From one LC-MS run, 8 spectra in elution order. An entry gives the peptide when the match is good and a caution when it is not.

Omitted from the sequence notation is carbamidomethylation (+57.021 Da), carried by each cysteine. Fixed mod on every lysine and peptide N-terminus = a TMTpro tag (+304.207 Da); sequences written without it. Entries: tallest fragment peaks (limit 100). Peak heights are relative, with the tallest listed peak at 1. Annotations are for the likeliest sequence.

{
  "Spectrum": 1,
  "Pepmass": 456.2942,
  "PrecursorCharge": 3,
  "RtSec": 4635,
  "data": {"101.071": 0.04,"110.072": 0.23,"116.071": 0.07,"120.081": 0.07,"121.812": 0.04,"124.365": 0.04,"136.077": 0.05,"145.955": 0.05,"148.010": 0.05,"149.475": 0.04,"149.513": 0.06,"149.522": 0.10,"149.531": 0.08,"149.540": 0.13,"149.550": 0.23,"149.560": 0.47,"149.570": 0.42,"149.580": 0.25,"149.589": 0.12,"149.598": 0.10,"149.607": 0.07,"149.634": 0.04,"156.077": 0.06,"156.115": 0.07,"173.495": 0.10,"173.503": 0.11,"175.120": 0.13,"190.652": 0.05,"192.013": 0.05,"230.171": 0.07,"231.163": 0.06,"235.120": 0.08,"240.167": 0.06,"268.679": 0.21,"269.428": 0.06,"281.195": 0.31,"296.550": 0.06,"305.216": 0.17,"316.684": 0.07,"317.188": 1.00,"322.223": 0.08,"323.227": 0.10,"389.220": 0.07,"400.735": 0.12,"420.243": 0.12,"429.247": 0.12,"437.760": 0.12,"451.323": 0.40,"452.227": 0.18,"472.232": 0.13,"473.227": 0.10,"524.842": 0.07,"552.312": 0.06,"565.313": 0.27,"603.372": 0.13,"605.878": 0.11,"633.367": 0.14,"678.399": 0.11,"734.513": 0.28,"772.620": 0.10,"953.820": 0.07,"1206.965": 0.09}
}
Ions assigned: no assignments
Putative peptide: no confident match

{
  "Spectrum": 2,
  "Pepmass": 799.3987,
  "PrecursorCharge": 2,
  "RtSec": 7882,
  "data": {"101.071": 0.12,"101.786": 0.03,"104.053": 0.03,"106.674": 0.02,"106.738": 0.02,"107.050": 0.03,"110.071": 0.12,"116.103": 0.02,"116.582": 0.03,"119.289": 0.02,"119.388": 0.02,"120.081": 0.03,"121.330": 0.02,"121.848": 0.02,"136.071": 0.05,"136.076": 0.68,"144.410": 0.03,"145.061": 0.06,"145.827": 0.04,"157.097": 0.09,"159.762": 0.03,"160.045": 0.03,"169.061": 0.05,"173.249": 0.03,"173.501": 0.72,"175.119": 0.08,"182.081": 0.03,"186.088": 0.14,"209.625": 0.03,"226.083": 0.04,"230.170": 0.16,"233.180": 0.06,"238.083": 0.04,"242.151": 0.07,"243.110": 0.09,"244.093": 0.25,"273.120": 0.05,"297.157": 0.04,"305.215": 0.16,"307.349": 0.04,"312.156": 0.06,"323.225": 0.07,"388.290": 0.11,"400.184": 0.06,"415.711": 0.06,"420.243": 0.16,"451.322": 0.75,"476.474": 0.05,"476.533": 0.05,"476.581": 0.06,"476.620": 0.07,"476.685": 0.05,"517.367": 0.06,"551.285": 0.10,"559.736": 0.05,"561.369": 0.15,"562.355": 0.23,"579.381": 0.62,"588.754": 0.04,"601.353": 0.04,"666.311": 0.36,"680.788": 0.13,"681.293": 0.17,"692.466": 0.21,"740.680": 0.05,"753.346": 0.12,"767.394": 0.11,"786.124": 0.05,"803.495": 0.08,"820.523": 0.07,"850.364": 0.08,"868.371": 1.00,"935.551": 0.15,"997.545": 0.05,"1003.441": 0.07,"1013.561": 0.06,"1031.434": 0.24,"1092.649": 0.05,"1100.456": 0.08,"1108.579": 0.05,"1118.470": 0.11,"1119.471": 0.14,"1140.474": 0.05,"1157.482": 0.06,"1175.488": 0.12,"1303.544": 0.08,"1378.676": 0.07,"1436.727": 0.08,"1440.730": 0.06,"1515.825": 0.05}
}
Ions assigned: no assignments
Putative peptide: no peptide assigned
Several fragments fit a peptide of similar m/z: DMDSDYSGQGVDQLQK, charge 3, m/z 798.73; its peaks: y1 451.322, b2 551.285, y2 579.381, b3 666.311, y3 692.466, b4 753.346, y4 820.523, b5 868.371, y5 935.551, b6 1031.434, b7 1118.470, b8 1175.488, b9 1303.544

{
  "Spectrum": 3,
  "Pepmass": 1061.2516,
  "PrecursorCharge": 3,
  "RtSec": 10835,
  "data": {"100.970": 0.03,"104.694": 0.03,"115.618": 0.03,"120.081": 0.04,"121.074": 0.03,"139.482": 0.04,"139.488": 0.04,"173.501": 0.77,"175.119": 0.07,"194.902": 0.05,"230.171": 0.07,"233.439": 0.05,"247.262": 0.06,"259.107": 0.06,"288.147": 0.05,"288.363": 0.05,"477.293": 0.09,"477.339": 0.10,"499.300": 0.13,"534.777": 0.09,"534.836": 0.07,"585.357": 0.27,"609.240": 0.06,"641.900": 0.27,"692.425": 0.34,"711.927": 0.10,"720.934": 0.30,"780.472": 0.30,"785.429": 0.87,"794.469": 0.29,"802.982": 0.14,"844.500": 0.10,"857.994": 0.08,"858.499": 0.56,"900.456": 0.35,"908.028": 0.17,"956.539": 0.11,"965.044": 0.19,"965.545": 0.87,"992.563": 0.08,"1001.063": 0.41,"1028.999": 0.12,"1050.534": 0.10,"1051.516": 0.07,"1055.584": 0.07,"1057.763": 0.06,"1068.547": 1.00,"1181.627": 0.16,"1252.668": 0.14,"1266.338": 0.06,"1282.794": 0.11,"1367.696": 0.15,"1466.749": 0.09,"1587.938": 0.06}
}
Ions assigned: no assignments
Putative peptide: no confident match

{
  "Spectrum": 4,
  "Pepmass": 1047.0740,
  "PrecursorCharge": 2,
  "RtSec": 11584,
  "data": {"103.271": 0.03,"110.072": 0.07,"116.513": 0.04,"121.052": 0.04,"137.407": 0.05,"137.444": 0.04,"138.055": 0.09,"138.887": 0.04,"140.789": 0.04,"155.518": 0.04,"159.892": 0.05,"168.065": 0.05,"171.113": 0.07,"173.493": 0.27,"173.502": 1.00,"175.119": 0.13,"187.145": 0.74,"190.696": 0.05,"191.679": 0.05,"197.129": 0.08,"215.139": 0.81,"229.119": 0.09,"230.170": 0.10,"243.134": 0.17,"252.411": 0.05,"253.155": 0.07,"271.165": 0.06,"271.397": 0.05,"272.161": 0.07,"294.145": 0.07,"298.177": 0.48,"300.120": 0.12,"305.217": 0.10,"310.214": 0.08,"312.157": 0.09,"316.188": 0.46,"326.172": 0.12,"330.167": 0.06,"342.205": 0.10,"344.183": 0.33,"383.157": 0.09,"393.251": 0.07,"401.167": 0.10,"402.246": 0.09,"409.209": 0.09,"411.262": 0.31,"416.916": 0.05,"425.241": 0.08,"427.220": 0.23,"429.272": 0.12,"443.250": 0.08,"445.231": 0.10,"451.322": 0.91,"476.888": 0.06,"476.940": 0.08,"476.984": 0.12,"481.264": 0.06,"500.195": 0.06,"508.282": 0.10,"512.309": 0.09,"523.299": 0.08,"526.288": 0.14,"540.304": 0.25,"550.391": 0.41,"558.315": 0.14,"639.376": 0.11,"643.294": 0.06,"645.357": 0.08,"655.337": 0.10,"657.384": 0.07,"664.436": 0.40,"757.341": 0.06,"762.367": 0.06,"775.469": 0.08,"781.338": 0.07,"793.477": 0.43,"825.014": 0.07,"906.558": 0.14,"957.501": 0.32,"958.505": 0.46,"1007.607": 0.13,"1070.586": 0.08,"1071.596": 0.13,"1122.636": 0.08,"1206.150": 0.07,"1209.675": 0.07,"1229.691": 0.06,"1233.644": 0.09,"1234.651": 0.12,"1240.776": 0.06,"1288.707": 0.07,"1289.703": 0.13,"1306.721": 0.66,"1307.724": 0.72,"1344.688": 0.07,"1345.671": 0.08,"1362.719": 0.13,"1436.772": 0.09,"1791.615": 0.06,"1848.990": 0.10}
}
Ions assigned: no assignments
Putative peptide: no confident match

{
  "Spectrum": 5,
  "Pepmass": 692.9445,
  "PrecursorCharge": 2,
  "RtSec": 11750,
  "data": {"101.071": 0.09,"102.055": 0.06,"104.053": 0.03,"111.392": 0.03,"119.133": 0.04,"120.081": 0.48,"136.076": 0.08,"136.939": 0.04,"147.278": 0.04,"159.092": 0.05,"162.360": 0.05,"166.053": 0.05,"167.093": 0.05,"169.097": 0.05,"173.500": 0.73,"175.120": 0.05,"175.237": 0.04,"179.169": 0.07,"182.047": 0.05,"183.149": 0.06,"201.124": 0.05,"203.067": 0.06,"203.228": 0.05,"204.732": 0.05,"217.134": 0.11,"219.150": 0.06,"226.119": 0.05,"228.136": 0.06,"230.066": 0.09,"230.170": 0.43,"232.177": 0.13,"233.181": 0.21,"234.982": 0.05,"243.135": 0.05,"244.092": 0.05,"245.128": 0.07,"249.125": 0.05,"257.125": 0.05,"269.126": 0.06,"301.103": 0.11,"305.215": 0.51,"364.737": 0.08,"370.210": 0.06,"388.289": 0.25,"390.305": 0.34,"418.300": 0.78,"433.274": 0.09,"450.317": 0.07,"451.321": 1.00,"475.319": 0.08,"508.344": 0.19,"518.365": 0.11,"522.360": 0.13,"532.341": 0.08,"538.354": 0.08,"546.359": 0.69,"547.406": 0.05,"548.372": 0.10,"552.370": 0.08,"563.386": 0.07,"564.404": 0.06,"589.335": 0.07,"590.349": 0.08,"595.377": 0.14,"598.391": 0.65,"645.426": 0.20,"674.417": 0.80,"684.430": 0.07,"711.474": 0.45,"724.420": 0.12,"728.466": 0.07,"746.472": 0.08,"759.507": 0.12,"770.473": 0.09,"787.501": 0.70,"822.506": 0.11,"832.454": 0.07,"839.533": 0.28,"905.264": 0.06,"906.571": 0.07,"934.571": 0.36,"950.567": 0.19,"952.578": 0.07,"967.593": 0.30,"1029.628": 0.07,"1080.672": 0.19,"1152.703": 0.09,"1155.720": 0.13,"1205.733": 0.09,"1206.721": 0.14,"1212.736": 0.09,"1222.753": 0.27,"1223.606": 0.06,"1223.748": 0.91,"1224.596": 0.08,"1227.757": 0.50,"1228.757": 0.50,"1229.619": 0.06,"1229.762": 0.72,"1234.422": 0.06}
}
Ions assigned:
y1 +K: 451.321
y2 +L: 564.404
y3 +F: 711.474
y4 +Q: 839.533
y6 +GA: 967.593
b1 +L: 418.300
b2 +G: 475.319
b3 +A: 546.359
b4 +Q: 674.417
b6 +FL: 934.571
y4-NH3: 822.506
y6-NH3: 950.567
a1: 390.305
a3: 518.365
a6: 906.571
prec-NH3++: 684.430
internal-GAQ: 257.125
imm(Q): 101.071
imm(F): 120.081
cleaved tag: 305.215
Putative peptide: LGAQFLK 75%

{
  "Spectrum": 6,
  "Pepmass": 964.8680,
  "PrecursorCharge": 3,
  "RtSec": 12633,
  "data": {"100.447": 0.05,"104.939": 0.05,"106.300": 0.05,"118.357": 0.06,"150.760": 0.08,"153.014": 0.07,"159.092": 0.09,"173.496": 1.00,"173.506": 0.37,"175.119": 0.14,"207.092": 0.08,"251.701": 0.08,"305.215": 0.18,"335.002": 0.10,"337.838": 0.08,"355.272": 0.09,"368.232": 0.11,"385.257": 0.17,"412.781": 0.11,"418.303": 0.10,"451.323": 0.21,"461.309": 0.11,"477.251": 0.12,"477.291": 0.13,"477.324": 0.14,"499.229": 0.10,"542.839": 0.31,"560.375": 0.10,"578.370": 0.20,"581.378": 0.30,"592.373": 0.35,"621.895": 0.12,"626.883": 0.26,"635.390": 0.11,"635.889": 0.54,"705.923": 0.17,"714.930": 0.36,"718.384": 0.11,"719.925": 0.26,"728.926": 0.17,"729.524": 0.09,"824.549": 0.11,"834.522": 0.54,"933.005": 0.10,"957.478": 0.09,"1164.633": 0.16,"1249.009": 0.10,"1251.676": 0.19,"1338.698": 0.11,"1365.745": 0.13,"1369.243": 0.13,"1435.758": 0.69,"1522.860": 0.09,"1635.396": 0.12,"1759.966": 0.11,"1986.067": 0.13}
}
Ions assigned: no assignments
Putative peptide: not identified
Several fragments fit a peptide of similar m/z: SKPYVSWPSSGGSEPGVPVPLR, charge 3, m/z 964.54; its peaks: y1 175.119, y3 385.257, y5 581.378, b2 824.549, y8 834.522, y12 1164.633, y13 1251.676, y14 1338.698, y15 1435.758

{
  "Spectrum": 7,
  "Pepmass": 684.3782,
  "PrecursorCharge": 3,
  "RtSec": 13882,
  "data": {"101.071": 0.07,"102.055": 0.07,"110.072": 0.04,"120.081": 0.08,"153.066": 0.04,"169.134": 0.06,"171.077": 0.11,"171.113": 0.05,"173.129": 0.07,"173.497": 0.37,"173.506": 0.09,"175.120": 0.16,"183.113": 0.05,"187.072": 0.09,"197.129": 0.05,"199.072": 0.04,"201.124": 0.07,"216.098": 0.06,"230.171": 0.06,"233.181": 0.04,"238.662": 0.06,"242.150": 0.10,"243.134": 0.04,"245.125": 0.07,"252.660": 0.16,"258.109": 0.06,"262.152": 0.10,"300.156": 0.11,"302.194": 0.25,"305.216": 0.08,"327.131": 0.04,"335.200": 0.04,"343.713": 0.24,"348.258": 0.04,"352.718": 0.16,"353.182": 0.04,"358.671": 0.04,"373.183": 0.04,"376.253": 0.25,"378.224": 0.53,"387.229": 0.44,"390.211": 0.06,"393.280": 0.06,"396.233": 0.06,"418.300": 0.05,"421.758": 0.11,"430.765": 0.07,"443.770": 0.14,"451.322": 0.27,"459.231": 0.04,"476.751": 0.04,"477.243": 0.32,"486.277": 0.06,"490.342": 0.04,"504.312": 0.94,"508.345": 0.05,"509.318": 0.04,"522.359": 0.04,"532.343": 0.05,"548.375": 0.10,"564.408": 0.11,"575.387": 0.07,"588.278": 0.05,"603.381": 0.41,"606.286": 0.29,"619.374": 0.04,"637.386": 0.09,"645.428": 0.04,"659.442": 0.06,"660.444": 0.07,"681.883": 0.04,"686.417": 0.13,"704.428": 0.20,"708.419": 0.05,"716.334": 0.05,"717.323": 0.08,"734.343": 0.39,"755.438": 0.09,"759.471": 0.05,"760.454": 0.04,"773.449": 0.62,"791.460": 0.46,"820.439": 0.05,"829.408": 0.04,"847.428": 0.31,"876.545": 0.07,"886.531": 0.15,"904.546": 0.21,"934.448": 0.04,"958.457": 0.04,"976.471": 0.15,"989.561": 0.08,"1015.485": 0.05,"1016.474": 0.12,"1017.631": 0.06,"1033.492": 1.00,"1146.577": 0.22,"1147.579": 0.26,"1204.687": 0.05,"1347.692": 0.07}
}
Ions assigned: no assignments
Putative peptide: none found
Several fragments fit a peptide of similar m/z: AQVTSLLGELQESQSR, charge 3, m/z 684.04; its peaks: y1 175.120, y2 262.152, y3 390.211, y4 477.243, b2 504.312, b3 603.381, y5 606.286, b4 704.428, y6 734.343, b5 791.460, y7 847.428, b6 904.546, y8 976.471, b7 1017.631, y9 1033.492, y10 1146.577

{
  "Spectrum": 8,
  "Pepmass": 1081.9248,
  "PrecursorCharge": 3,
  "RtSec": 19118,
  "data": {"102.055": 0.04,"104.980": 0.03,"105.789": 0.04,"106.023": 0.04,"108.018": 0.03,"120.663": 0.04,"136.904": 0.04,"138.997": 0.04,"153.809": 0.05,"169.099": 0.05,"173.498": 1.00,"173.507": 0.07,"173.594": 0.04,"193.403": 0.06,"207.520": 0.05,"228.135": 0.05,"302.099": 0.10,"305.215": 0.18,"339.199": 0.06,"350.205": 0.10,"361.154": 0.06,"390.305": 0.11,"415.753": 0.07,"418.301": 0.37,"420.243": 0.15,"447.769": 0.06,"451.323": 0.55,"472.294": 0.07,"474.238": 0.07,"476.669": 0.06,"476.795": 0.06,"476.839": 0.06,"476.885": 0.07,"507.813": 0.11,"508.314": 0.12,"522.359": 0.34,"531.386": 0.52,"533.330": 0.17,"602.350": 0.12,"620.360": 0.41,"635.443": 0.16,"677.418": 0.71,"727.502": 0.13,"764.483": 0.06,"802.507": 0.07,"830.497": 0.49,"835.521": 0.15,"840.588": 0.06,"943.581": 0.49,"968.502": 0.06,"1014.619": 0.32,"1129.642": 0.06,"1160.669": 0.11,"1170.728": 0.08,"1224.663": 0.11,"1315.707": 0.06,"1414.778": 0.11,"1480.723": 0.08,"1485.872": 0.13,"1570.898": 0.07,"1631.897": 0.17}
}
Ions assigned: no assignments
Putative peptide: none found

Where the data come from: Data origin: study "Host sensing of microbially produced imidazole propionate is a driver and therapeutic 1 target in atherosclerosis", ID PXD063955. The specimen is from Mus musculus. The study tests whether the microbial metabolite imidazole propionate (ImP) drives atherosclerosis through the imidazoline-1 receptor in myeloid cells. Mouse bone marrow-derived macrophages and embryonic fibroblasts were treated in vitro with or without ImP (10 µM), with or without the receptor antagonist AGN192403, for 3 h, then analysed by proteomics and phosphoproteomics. The enzyme used for digestion was trypsin. Instrument: Orbitrap Fusion; fragmentation: HCD.